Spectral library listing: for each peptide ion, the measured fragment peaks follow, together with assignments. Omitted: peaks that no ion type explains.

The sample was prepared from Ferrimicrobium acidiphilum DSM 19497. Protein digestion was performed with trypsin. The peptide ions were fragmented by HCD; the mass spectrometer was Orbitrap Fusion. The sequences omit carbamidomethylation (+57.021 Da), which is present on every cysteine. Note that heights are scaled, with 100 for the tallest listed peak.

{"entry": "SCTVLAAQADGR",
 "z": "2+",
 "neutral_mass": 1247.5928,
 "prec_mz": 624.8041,
 "peakList": [[220.074, 6, "a2"], [232.140, 17, "y2"], [248.071, 21, "b2"], [331.110, 21, "b3-H2O"], [349.121, 17, "b3"], [418.206, 8, "y4"], [430.176, 21, "b4-H2O"], [448.186, 11, "b4"], [546.268, 14, "y5"], [617.302, 54, "y6"], [688.339, 95, "y7"], [801.426, 100, "y8"], [900.494, 34, "y9"], [1001.543, 58, "y10"]]}
Probability correct: 0.99